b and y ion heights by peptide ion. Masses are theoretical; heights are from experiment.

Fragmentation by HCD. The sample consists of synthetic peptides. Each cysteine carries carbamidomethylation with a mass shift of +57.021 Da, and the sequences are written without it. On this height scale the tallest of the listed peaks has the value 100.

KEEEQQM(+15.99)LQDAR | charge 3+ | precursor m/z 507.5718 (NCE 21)
<pre>
(175.119 4) [y1]
(245.124 7) [y4(2+)]
(246.156 24) [y2]
(258.145 2) [b2]
(301.666 11) [y5(2+)]
(322.648 10) [b5(2+)]
(361.183 36) [y3]
(375.184 18) [y6(2+)]
(386.677 31) [b6(2+)]
(387.187 14) [b3]
(439.213 20) [y7(2+)]
(460.195 100) [b7(2+)]
(489.242 88) [y4]
(503.243 13) [y8(2+)]
(516.230 11) [b4]
(516.737 15) [b8(2+)]
(567.764 3) [y9(2+)]
(580.766 7) [b9(2+)]
(602.326 64) [y5]
(632.285 2) [y10(2+)]
(638.280 4) [b10(2+)]
(644.289 18) [b5]
(749.361 25) [y6]
(772.347 19) [b6]
(877.420 3) [y7]
(919.383 14) [b7]
(1032.467 4) [b8]
</pre>

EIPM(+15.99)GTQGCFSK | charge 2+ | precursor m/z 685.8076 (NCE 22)
<pre>
(243.134 2) [b2]
(564.744 100) [y10(2+)]
(884.393 2) [y8]
(1128.481 6) [y10]
</pre>

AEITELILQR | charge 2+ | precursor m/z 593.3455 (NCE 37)
<pre>
(175.119 31) [y1]
(201.087 91) [b2]
(303.178 17) [y2]
(314.171 10) [b3]
(415.219 6) [b4]
(416.262 37) [y3]
(529.346 44) [y4]
(544.261 4) [b5]
(642.430 60) [y5]
(657.345 1) [b6]
(771.472 50) [y6]
(872.520 100) [y7]
(883.513 1) [b8]
(985.604 31) [y8]
</pre>

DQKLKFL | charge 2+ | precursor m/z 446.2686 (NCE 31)
<pre>
(132.102 71) [y1]
(244.093 70) [b2]
(279.170 89) [y2]
(307.187 2) [b5(2+)]
(324.726 11) [y5(2+)]
(372.188 20) [b3]
(388.755 18) [y6(2+)]
(407.265 69) [y3]
(485.272 75) [b4]
(520.349 42) [y4]
(613.367 18) [b5]
(648.444 100) [y5]
(760.435 18) [b6]
</pre>

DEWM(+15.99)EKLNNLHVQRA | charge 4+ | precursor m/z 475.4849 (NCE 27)
<pre>
(245.077 14) [b2]
(305.675 2) [y5(2+)]
(374.215 3) [y3]
(419.238 1) [y7(2+)]
(441.249 3) [y11(3+)]
(473.283 6) [y4]
(476.260 42) [y8(2+)]
(490.261 23) [y12(3+)]
(532.802 5) [y9(2+)]
(552.288 100) [y13(3+)]
(595.302 4) [y14(3+)]
(596.849 2) [y10(2+)]
(610.342 6) [y5]
(661.370 5) [y11(2+)]
(734.888 2) [y12(2+)]
</pre>

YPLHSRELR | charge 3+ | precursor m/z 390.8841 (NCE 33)
<pre>
(175.119 26) [y1]
(261.123 2) [b2]
(287.177 1) [y4(2+)]
(288.203 14) [y2]
(330.693 13) [y5(2+)]
(399.222 77) [y6(2+)]
(417.246 5) [y3]
(455.764 92) [y7(2+)]
(504.291 100) [y8(2+)]
(660.379 3) [y5]
(797.438 2) [y6]
</pre>

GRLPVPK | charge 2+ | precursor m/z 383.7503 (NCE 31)
<pre>
(147.113 20) [y1]
(212.637 5) [b4(2+)]
(214.130 9) [b2]
(244.166 67) [y2]
(310.698 1) [b6(2+)]
(327.214 30) [b3]
(424.267 9) [b4]
(440.287 1) [y4]
(523.335 100) [b5]
(553.371 2) [y5]
</pre>

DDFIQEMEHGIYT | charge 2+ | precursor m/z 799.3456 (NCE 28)
<pre>
(120.066 9) [y1]
(231.061 18) [b2]
(283.129 93) [y2]
(378.130 100) [b3]
(491.214 23) [b4]
(554.242 2) [y9(2+)]
(573.232 2) [b9(2+)]
(590.293 9) [y5]
(601.743 7) [b10(2+)]
(610.784 2) [y10(2+)]
(619.272 5) [b5]
(658.285 1) [b11(2+)]
(719.336 4) [y6]
(748.315 7) [b6]
(850.376 11) [y7]
(879.355 2) [b7]
(979.419 19) [y8]
(1008.398 2) [b8]
(1107.478 32) [y9]
(1145.457 4) [b9]
(1202.478 30) [b10]
(1220.562 10) [y10]
(1315.562 54) [b11]
(1478.626 1) [b12]
</pre>

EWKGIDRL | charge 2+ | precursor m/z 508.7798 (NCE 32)
<pre>
(132.102 3) [y1]
(288.203 11) [y2]
(316.129 2) [b2]
(351.219 20) [y6(2+)]
(403.230 9) [y3]
(443.233 21) [b7(2+)]
(444.259 6) [y7(2+)]
(516.314 8) [y4]
(573.336 100) [y5]
(701.430 45) [y6]
(887.510 3) [y7]
</pre>

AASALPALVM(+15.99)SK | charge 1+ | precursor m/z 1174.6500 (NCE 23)
<pre>
(381.180 14) [y3]
(414.235 5) [b5]
(480.249 14) [y4]
(582.325 6) [b7]
(593.333 13) [y5]
(695.409 17) [b8]
(761.423 100) [y7]
(794.477 27) [b9]
(874.507 14) [y8]
(941.512 13) [b10]
(945.544 5) [y9]
(1028.544 9) [b11]
(1032.576 10) [y10]
</pre>